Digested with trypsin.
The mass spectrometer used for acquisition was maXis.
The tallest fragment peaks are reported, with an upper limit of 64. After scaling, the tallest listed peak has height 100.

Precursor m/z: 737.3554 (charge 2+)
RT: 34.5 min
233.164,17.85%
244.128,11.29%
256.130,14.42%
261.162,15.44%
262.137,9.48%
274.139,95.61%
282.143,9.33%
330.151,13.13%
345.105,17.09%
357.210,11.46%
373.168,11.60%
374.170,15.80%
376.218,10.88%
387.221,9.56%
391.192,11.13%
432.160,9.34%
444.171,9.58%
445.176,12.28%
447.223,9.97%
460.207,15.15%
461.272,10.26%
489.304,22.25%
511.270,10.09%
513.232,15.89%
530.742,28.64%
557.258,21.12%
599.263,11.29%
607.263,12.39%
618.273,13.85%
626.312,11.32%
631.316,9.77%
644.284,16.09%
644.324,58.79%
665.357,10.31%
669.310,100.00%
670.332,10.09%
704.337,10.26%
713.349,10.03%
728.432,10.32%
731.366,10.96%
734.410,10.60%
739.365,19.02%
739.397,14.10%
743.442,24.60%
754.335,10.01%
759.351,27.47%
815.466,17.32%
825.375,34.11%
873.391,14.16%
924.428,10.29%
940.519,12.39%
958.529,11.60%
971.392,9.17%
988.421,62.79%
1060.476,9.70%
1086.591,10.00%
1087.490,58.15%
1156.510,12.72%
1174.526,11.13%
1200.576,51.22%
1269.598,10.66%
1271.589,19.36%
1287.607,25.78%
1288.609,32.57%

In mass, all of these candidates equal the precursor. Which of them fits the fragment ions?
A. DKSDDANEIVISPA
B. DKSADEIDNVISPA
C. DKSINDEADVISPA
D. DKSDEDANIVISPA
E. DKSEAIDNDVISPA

It's E: DKSEAIDNDVISPA.

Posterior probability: 99%
Peaks accounted for: 244.128 = b2; 256.130 = y3-H2O; 274.139 = y3; 345.105 = int DND; 387.221 = y4; 444.171 = int DNDV; 460.207 = b4; 513.232 = b5-H2O; 626.312 = b6-H2O; 644.324 = b6; 759.351 = b7; 873.391 = b8; 971.392 = b9-NH3; 988.421 = b9; 1087.490 = b10; 1200.576 = b11; 1269.598 = b12-H2O; 1287.607 = b12; 1288.609 = b12 iso1